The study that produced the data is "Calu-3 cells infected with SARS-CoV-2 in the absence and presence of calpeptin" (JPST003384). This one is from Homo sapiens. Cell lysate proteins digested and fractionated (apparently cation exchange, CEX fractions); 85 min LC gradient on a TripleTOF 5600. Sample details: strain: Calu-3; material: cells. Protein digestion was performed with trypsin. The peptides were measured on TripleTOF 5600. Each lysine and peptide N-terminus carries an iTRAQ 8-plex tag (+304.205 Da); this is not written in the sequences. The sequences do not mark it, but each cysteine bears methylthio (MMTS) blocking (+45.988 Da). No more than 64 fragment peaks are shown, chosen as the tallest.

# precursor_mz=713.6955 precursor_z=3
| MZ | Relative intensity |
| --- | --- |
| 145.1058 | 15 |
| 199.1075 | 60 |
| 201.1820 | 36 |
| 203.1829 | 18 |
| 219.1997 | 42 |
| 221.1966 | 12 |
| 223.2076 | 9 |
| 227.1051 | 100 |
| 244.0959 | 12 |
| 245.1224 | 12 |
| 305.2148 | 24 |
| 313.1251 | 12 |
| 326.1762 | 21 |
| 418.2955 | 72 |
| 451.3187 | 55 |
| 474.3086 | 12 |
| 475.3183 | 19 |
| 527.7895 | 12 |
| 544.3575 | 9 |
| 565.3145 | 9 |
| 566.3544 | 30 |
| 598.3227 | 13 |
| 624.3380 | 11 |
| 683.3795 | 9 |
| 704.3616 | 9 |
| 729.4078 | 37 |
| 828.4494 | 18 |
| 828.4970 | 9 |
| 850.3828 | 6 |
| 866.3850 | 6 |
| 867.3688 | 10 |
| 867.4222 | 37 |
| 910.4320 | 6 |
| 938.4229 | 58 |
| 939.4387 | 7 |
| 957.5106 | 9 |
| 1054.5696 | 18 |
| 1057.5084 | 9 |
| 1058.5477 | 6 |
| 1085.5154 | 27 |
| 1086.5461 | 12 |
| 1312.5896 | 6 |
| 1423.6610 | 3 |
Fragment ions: {"305.2148": "tag ion", "418.2955": "b1", "451.3187": "y1", "475.3183": "b2", "527.7895": "y6^2", "729.4078": "y3", "850.3828": "b5-NH3", "957.5106": "y5", "1054.5696": "y6", "1057.5084": "a7", "1085.5154": "b7"}
Peptide: LGCQDAFPEVYDK
Estimated confidence: 0.99
Not ruled out: none found
Modified residues: only the fixed ones
Calculated monoisotopic mass: 2138.0638 Da
Precursor error: +0.4 ppm
Explained intensity: 31%
Backbone bonds with an ion: 6 of 12